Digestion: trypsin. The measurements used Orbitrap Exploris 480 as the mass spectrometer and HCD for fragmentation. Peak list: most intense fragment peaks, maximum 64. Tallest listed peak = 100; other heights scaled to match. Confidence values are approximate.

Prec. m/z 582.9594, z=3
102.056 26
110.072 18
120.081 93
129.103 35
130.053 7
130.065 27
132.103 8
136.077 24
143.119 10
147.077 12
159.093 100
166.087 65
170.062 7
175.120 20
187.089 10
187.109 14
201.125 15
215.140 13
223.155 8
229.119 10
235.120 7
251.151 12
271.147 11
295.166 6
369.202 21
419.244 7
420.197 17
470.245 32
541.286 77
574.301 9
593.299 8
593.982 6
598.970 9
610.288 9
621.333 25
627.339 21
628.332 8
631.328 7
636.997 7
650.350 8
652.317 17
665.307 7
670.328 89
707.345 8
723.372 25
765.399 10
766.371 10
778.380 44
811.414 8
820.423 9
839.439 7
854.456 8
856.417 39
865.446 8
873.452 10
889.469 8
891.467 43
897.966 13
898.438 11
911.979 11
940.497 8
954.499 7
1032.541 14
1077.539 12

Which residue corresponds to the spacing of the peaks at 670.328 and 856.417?
Gap 186.089: tryptophan (W), residue mass 186.079.

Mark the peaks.
m/z 175.120: y1 +R
m/z 369.202: y3 +GH
m/z 470.245: y4 +T
m/z 541.286: y5 +A
m/z 271.147: y5++
m/z 670.328: y6 +E
m/z 856.417: y7 +W
m/z 419.244: b4
m/z 778.380: b7 +TEE
m/z 891.467: b8 +L
m/z 1077.539: b9 +W
m/z 652.317: y6-H2O
m/z 420.197: y7-NH3++
m/z 631.328: b6-H2O
m/z 873.452: b8-H2O
m/z 215.140: internal IT
m/z 223.155: internal HI-CO
m/z 235.120: internal PH
m/z 251.151: internal HI
m/z 707.345: internal PHITEE
m/z 102.056: imm(E)
m/z 110.072: imm(H)
m/z 159.093: imm(W)

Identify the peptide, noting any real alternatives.
APHITEELWEATGHR - secure

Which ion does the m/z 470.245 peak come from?
The peak at m/z 470.245 is assigned to y4, which represents the last 4 residues (TGHR), charge 1+.